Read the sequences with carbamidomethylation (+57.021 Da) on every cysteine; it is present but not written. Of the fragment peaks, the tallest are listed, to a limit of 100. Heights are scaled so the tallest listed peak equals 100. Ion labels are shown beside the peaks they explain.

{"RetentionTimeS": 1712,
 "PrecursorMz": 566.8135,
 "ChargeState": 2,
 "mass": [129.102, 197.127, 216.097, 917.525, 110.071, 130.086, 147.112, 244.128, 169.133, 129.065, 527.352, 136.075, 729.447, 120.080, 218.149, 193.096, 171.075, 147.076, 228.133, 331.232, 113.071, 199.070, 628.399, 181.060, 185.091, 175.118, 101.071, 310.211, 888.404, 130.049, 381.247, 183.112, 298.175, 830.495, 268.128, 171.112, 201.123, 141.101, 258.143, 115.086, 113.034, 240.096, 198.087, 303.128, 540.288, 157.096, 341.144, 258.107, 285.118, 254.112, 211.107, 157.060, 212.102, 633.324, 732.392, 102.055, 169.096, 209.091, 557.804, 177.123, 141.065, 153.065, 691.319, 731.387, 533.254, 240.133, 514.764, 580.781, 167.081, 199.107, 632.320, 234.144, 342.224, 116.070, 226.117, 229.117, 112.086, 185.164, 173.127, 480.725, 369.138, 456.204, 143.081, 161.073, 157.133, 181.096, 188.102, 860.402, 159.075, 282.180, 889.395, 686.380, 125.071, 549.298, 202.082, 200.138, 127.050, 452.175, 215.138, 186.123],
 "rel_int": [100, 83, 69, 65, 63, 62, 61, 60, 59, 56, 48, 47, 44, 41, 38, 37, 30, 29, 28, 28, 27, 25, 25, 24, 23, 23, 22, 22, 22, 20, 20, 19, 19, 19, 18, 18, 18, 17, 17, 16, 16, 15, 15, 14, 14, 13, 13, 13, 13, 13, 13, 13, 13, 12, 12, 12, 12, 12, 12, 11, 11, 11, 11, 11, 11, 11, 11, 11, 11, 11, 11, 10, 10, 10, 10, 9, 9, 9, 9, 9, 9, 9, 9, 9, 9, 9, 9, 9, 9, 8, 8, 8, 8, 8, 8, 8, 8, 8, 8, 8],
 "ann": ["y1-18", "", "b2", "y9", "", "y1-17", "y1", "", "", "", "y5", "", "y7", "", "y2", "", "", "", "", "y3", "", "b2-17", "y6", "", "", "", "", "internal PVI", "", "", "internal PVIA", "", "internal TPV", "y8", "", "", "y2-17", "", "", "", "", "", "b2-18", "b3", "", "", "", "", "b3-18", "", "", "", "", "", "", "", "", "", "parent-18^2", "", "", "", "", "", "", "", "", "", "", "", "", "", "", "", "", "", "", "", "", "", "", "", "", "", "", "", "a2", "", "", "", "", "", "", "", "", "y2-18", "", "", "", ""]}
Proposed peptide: TNSTTTPVIAK, probability 99%
Modified residues: none | Calculated mass: 1131.6136 Da | Error: -1.0 ppm | Share of listed intensity explained: 35% | Organism: Brugia malayi | Order not shown by the fragments: T1-N2, P7-V8

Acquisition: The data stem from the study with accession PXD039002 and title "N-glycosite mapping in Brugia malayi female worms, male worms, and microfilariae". The analysed material came from Brugia malayi. Sample details: material: microfilariae; time: microfilariae; treatment: PNGase F deglycosylation in 18O water; extract: total tryptic peptides (no enrichment). Enzyme: trypsin. The instrument in this experiment was Q Exactive; ions were fragmented by HCD.